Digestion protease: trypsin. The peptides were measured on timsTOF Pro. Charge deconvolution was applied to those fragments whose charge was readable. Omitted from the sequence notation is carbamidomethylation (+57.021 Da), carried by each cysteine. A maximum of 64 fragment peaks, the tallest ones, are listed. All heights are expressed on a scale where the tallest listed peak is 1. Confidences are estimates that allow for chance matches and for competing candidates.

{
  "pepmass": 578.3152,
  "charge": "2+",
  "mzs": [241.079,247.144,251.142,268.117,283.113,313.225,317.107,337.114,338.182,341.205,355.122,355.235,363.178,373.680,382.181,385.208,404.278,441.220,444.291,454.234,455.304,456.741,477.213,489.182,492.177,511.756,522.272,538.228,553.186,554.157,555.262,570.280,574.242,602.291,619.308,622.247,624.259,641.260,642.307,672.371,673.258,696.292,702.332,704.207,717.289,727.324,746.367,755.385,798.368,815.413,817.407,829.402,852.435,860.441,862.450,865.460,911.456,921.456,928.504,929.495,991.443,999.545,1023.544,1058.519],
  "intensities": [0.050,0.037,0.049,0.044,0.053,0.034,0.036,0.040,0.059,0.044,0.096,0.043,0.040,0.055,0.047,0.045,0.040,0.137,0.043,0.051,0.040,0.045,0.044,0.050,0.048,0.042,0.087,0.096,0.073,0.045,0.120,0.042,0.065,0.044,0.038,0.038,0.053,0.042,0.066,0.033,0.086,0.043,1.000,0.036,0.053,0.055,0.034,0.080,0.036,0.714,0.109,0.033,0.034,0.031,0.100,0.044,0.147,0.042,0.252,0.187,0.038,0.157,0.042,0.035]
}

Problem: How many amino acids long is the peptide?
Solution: The peptide has 10 residues.

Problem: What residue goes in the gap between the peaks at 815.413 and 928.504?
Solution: The two peaks differ by 113.091; this matches leucine or isoleucine (L/I), residue mass 113.084.

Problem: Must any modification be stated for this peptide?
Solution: The answer is no.

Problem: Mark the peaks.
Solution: 441.220 [y3 +HER], 555.262 [y4 +N], 702.332 [y5 +F], 815.413 [y6 +I], 928.504 [y7 +L], 999.545 [y8 +A], 538.228 [y4-NH3], 911.456 [y7-NH3]

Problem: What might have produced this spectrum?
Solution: GVALIFNHER (confidence 0.99)